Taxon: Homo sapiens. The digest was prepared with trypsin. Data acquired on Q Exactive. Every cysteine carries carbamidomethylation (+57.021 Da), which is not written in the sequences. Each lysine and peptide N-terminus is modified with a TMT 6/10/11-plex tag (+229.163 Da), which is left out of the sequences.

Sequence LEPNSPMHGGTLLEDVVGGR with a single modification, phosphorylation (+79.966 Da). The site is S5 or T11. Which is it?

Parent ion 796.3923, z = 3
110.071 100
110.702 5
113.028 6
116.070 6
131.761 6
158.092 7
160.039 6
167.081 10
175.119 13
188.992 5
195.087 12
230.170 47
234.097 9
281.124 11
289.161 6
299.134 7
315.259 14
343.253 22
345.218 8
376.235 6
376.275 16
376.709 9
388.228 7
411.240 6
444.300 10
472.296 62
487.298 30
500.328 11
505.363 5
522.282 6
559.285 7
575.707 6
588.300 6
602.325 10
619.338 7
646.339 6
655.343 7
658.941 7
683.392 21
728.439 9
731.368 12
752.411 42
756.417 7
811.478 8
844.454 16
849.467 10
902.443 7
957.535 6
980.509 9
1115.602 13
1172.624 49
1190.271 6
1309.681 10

Agreement with y11 at 1115.602, y12 at 1172.624 and y13 at 1309.681 is found for S5 but not for T11. Result: site S5, LEPNS(+79.97)PMHGGTLLEDVVGGR.

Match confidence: confident
Peak labels: 175.119: y1, 289.161: y3, 388.228: y4, 487.298: y5, 602.325: y6, 731.368: y7, 844.454: y8, 957.535: y9, 1115.602: y11, 1172.624: y12, 1309.681: y13, 655.343: y13 2+, 343.253: b1, 472.296: b2, 683.392: b4, 158.092: y1-NH3, 646.339: y13-H2O 2+, 752.411: b5-H3PO4, 849.467: b6-H3PO4, 980.509: b7-H3PO4, 559.285: b8-H3PO4 2+, 315.259: a1, 444.300: a2, 195.087: int HG, 110.071: imm. H, 230.170: tag ion